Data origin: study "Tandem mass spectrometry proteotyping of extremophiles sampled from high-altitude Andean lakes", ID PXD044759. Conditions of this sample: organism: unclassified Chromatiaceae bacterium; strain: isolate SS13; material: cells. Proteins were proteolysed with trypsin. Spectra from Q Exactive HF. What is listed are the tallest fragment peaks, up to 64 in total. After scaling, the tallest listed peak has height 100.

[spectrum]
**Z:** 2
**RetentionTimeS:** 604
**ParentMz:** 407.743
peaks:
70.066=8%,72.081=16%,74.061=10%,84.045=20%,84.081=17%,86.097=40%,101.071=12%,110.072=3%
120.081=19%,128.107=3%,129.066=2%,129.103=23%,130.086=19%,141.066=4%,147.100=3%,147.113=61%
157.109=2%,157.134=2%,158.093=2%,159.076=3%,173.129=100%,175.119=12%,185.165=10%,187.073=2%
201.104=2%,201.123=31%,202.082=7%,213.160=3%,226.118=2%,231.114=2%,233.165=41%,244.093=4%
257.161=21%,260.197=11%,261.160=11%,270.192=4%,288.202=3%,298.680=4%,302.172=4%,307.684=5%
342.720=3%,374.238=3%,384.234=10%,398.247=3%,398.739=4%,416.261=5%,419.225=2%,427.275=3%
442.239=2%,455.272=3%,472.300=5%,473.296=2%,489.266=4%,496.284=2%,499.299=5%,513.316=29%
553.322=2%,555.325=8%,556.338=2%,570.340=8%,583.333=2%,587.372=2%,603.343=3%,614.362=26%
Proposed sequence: TVTPQLR - 0.90
Formula: C35H63N11O11
Calculated mass: 813.4709 Da
Matched intensity: 53%
Bond coverage: 5 of 6
Residues the ladder does not order: T1-V2
Annotation: {"immonium P": 70.066, "immonium V": 72.081, "a1": 74.061, "immonium Q-NH3": 84.045, "immonium L/I": 86.097, "immonium Q": 101.071, "y1-H2O": 157.109, "y1-NH3": 158.093, "a2": 173.129, "y1": 175.119, "b2": 201.123, "PQ internal": 226.118, "y4^2": 257.161, "y2-H2O": 270.192, "y2": 288.202, "y5-H2O^2": 298.680, "b3": 302.172, "y5^2": 307.684, "parent-H2O^2": 398.739, "y3": 416.261, "y4-NH3": 496.284, "y4": 513.316, "y5": 614.362}